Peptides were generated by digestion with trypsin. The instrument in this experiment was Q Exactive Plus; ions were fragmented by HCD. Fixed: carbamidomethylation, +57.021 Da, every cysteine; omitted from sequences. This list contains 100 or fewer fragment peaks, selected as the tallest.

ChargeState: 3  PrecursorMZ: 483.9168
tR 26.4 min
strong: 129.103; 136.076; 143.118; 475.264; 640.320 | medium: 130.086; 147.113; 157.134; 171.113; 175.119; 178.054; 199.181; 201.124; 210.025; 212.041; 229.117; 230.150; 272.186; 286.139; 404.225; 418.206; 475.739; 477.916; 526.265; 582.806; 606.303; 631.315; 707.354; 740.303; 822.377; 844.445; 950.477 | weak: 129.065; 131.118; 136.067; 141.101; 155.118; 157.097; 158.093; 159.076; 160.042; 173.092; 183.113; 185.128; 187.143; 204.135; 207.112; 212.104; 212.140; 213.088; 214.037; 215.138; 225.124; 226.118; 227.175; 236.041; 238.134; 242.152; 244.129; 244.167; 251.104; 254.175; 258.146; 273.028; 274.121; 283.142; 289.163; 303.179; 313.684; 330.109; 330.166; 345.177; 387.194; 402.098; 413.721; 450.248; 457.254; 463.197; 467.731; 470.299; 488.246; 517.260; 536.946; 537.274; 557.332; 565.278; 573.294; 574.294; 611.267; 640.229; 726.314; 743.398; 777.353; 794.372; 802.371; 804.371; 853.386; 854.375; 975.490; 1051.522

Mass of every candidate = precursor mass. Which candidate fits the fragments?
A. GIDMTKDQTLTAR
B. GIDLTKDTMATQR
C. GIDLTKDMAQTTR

Candidate B.

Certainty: 99%
Peak assignments: a2 at 143.12 | y1-NH3 at 158.09 | b2 at 171.11 | internal-AT at 173.09 | y1 at 175.12 | internal-LT-CO at 187.14 | internal-ID-CO at 201.12 | internal-TK-H2O at 212.14 | internal-LT at 215.14 | internal-ID at 229.12 | internal-TK at 230.15 | y4 2+ at 238.13 | internal-KD at 244.13 | a3 at 258.15 | b3 at 286.14 | y2 at 303.18 | internal-DLT at 330.17 | y6-H2O 2+ at 345.18 | y3-NH3 at 387.19 | y3 at 404.23 | b8-H2O 2+ at 413.72 | y4-H2O at 457.25 | y4 at 475.26 | y8 2+ at 475.74 | precursor-H2O 3+ at 477.92 | b9 2+ at 488.25 | y9-H2O 2+ at 517.26 | y9 2+ at 526.27 | b11-H2O 2+ at 565.28 | b11 2+ at 574.29 | y10 2+ at 582.81 | y5 at 606.30 | y11-H2O 2+ at 631.32 | y11 2+ at 640.32 | y6 at 707.35 | b7 at 743.40 | y7-H2O at 804.37 | y7 at 822.38 | b8 at 844.45 | y8 at 950.48 | b9 at 975.49 | y9 at 1051.52